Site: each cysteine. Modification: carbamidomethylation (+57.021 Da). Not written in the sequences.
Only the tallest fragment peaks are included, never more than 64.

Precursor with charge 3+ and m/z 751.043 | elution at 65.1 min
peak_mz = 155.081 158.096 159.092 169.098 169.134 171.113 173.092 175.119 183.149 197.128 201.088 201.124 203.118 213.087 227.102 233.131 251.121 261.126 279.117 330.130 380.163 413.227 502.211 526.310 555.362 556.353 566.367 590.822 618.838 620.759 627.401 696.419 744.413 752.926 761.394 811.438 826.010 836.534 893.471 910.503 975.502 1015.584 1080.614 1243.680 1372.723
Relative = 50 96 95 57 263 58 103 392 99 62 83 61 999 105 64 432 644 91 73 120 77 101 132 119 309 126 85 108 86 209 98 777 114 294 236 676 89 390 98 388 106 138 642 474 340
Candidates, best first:
* FMTAEEAVEYGLVDGILTHR [0.99]
Mods: none
Monoisotopic mass: 2250.0991 Da
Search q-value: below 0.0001
Precursor neutral mass: 2250.107 Da
Order not fixed by the main ion series: F1-M2, A4-V8, G11-L12, G15-I16, T18-H19
Fragment matches: 175.119 -> y1 | 413.227 -> y3 | 526.310 -> y4 | 696.419 -> y6 | 811.438 -> y7 | 910.503 -> y8 | 1080.614 -> y10 | 1243.680 -> y11 | 1372.723 -> y12 | 279.117 -> b2 | 380.163 -> b3 | 251.121 -> a2 | 155.081 -> int(TA-H2O) | 171.113 -> int(AV) | 173.092 -> int(TA) | 201.088 -> int(AE) | 330.130 -> int(AEE)

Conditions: Proteins were digested with trypsin. Mass spectrometer Q Exactive HF, fragmentation HCD.